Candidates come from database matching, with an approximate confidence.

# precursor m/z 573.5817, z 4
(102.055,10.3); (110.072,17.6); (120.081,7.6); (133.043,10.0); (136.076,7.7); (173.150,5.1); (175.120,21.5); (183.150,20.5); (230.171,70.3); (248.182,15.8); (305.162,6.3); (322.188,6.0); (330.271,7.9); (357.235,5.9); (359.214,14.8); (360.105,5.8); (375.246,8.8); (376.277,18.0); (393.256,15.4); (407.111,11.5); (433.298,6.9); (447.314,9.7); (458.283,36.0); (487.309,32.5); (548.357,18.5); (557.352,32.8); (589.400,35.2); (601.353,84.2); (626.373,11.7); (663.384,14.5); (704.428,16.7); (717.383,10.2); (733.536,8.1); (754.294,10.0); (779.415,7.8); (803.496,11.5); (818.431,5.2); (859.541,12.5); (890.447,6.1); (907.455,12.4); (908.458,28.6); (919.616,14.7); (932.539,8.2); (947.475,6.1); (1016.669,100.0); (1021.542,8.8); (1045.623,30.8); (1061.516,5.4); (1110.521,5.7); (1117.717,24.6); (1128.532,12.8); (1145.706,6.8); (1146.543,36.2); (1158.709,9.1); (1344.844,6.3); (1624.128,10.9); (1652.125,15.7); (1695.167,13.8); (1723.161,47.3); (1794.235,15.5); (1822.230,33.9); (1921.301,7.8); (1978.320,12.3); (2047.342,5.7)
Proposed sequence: [TMT6plex]-EVVC[Carbamidomethyl]TENLTPWK[TMT6plex]K[TMT6plex]
P(correct): 99%
Next best: none in contention
Mods: a TMT 6/10/11-plex tag on the N-terminus, carbamidomethylation on C4, a TMT 6/10/11-plex tag on K12 and a TMT 6/10/11-plex tag on K13; Formula: C95[13C]12H174N21[15N]3O28S; Calculated monoisotopic mass: 2290.2964 Da; Precursor mass error: +0.6 ppm; Share of listed intensity explained: 33%; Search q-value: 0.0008; Source protein: GPI-anchor transamidase component PIGT (PIGT, Q969N2); Precursor neutral mass: 2290.298 Da; Order not shown by the fragments: none
Interpreted peaks: {"y1": 376.277, "y2": 733.536, "y3": 919.616, "y4": 1016.669, "y5": 1117.717, "y7": 1344.844, "b1": 359.214, "b2": 458.283, "b3": 557.352, "b4": 717.383, "b5": 818.431, "b6": 947.475, "b7": 1061.516, "imm E": 102.055, "imm C(cam)": 133.043, "whole tag": 230.171}

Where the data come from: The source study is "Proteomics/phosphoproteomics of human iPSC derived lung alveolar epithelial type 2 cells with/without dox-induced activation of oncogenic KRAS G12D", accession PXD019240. The sample originates from Homo sapiens. Cleaved with trypsin. Run on Q Exactive HF-X. The software merged each recognised isotope cluster into one peak at charge 1.